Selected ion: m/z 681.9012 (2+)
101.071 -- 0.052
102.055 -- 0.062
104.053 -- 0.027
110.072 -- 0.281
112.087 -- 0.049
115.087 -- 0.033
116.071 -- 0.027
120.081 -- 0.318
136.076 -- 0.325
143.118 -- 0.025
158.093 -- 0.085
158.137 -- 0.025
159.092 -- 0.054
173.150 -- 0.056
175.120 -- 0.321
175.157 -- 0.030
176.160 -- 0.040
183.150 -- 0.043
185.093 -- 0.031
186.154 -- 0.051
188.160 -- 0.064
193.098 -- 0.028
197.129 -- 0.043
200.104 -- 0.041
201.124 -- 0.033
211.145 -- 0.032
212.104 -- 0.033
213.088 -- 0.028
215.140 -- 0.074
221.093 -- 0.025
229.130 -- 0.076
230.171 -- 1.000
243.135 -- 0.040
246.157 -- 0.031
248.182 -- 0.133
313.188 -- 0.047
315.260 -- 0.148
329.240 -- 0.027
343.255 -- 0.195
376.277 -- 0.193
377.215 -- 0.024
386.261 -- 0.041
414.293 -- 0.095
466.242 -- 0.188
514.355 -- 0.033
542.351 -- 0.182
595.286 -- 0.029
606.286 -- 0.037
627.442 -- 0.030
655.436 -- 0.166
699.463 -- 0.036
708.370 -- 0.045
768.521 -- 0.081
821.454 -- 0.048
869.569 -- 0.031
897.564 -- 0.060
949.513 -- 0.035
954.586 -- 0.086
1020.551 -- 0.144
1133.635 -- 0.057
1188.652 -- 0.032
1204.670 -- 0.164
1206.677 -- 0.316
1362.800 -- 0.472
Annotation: 230.17 = cleaved tag, 1362.80 = parent, 136.08 = Y immonium, 175.12 = y1, 343.26 = b1, 466.24 = y4, 542.35 = b3, 655.44 = b4, 315.26 = a1, 1020.55 = y9, 414.29 = b2, 954.59 = b7, 158.09 = y1-NH3, 768.52 = b5, 229.13 = y2-NH3, 102.06 = E immonium, 897.56 = b6, 101.07 = Q immonium, 112.09 = R-NH3 immonium, 821.45 = y7, 313.19 = int AQL, 708.37 = y6, 949.51 = y8, 514.36 = a3, 869.57 = a6, 246.16 = y2, 627.44 = a4, 595.29 = y5
Peptide: [TMT6plex]-LAQLLEGYAR
Probability: 0.99
Alternatives: nothing close
PTMs: a TMT 6/10/11-plex tag on the N-terminus | Calculated monoisotopic mass: 1361.7870 Da | Mass error: +0.6 ppm | Explained intensity: 62% | Bonds covered: 9 of 9 | Source protein: Ubiquitin carboxyl-terminal hydrolase 19 (USP19, O94966) | Location: 856-865 | Protein's organism: Homo sapiens | Neutral mass: 1361.788 Da | Stretches of unproven order: none

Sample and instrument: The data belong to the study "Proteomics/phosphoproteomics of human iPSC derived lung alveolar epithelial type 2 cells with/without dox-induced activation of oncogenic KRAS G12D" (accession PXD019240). Taxon: Homo sapiens. Sample conditions: strain: iPSC line with NKX2-1 GFP and SFTPC tdTomato reporters; material: iPSC-derived alveolar epithelial type 2 cells; genotype: doxycycline-inducible KRAS G12D in AAVS1; extract: whole proteome; tmt mix: doxycycline vs vehicle. Protease: trypsin. The instrument was Q Exactive HF-X. Fragments with a clear isotope pattern were recalculated as singly charged ions.